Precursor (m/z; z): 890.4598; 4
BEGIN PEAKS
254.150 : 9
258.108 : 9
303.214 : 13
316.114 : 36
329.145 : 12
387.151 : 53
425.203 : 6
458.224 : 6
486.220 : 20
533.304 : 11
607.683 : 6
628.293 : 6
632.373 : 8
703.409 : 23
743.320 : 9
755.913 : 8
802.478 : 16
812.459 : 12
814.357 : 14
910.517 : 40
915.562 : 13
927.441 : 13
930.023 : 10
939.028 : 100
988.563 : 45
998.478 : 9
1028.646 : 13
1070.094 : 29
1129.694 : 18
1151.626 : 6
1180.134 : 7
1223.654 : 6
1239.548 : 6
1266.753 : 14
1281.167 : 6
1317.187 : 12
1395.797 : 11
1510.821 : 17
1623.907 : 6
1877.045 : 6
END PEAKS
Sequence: DAEAVQEALADSGYYVGPVIDEHTLLVAVTEKR
Match confidence: 0.99
Source protein: Probable glycine dehydrogenase (decarboxylating) subunit 1 (gcvPA, B5Y9D4); Protein's organism: Coprothermobacter proteolyticus; Residues whose order the peaks leave open: D1-E3, Q6-E7, P18-V19, T30-E31, K32-R33
Peak assignments:
int. VGP: 254.150
int. QE: 258.108
y2: 303.214
b3: 316.114
int. QEA: 329.145
b4: 387.151
a5: 458.224
b5: 486.220
y4: 533.304
y5: 632.373
y6: 703.409
b7: 743.320
y13^2: 755.913
y7: 802.478
y14^2: 812.459
b8: 814.357
y16^2: 910.517
y8: 915.562
b9: 927.441
y17-H2O^2: 930.023
y17^2: 939.028
y18^2: 988.563
b10: 998.478
y9: 1028.646
y19^2: 1070.094
y10: 1129.694
y20^2: 1151.626
y21^2: 1180.134
y22^2: 1223.654
b13-H2O: 1239.548
y11: 1266.753
y23^2: 1281.167
y12: 1395.797
y13: 1510.821
y14: 1623.907
y17: 1877.045

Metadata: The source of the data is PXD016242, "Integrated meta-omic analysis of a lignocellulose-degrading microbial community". The sample: organism: SEM1b microbial consortium (Ruminiclostridium thermocellum, Coprothermobacter proteolyticus, Methanothermobacter thermautotrophicus and others); material: cells from culture; medium: spruce cellulose medium; time: 23 h. Digestion of the proteins employed trypsin. Which instrument and fragmentation? Q Exactive and HCD.